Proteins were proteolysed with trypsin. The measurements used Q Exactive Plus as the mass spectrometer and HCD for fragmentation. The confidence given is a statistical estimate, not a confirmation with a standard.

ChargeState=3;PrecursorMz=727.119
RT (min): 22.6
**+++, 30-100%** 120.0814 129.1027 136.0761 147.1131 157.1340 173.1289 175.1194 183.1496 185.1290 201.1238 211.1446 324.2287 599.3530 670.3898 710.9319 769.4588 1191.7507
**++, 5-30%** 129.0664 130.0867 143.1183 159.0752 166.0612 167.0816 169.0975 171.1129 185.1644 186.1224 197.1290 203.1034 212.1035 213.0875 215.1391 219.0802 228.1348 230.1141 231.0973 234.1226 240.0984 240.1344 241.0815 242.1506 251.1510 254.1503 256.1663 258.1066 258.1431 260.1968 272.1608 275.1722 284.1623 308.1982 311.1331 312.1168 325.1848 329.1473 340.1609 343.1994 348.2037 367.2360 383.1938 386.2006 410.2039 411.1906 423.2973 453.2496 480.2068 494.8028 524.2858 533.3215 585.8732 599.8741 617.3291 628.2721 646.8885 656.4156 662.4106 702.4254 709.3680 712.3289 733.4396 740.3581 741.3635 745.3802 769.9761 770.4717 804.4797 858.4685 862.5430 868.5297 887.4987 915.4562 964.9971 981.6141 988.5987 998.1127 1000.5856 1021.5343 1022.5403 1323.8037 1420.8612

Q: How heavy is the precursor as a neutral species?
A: With 1.00728 as the proton mass, (m/z − 1.00728) × 3 = 2178.335 Da.

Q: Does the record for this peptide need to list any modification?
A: None to report.

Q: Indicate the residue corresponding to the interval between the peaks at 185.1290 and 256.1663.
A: Peak-to-peak difference 71.0373; matches alanine (A), residue mass 71.0371.

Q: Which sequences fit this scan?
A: ALASLGKPLHPLLVVAPNQLK
Assignment confidence: 0.99
Not ruled out: none found

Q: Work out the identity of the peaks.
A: b2 (185.1290) | a2 (157.1340) | y1-H2O (129.1027) | y5 (599.3530) | y6 (670.3898) | y1 (147.1131) | y7 (769.4588) | y11 (1191.7507) | int(PLL) (324.2287) | b10 (988.5987) | b3 (256.1663) | y8 (868.5297) | y9 (981.6141) | int(PNQ) (340.1609) | y1-NH3 (130.0867) | b4-H2O (325.1848) | int(PLH) (348.2037) | b4 (343.1994) | int(LAS-H2O) (254.1503) | b10^2 (494.8028) | b12^2 (599.8741) | b13^2 (656.4156) | int(PLLV) (423.2973) | y16^2 (862.5430) | y2 (260.1968) | y14^2 (769.9761) | int(PNQL) (453.2496) | int(VVAP) (367.2360) | y19^2 (998.1127) | int(LAS) (272.1608)

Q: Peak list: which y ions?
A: y1, y2, y5, y6, y7, y8, y9, y11, y14, y16 and y19.

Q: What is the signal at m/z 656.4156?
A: m/z 656.4156 = b13^2; the first 13 residues (ALASLGKPLHPLL), charge 2+.